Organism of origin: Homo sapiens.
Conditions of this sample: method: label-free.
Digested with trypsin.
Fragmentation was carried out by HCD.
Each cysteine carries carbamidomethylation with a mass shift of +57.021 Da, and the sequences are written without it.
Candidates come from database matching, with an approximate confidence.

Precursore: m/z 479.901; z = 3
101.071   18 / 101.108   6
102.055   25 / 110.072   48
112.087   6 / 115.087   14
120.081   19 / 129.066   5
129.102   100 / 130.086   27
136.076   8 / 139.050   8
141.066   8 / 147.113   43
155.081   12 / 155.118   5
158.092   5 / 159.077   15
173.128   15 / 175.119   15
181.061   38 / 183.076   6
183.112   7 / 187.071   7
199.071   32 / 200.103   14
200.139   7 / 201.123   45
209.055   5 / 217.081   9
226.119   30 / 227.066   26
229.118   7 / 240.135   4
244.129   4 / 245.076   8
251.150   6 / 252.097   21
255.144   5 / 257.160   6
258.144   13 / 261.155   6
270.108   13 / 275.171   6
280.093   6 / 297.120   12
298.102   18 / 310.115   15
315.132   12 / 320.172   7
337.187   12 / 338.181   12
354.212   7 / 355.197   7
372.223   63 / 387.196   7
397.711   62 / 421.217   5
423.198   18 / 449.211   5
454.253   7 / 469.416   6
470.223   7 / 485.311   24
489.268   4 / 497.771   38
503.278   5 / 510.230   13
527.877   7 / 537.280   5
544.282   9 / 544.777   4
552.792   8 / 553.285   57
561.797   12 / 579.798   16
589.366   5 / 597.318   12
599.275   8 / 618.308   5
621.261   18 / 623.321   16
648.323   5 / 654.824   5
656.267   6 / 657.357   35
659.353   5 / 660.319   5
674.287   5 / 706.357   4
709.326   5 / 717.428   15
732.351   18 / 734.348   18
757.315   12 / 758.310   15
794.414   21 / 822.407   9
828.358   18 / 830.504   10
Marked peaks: 147.113 = y1 | 275.171 = y2 | 372.223 = y3 | 485.311 = y4 | 657.357 = y6 | 794.414 = y7 | 397.711 = y7^2 | 454.253 = y8^2 | 497.771 = y9^2 | 561.797 = y10^2 | 597.318 = y11^2 | 654.824 = y12^2 | 245.076 = b2 | 129.102 = y1-18 | 130.086 = y1-17 | 257.160 = y2-18 | 258.144 = y2-17 | 354.212 = y3-18 | 355.197 = y3-17 | 552.792 = y10-18^2 | 553.285 = y10-17^2 | 227.066 = b2-18 | 298.102 = b3-18 | 102.055 = a1 | 217.081 = a2 | 310.115 = int HGD | 315.132 = int DAQ | 320.172 = int SLH-18 | 338.181 = int SLH | 423.198 = int LHGD | 101.071 = imm. Q | 101.108 = imm. K | 110.072 = imm. H
Best candidate: Q[+0.9840]DAQSLHGDIPQK [good, 95%]
Molecular formula: C60H96N18O23 | Matched intensity: 52% | Bond coverage: 11 of 12 | Source protein: Nucleolar RNA helicase 2 (DDX21, Q9NR30) | Species: Homo sapiens | Neutral mass: 1436.681 Da | Residues whose order the peaks leave open: G8-D9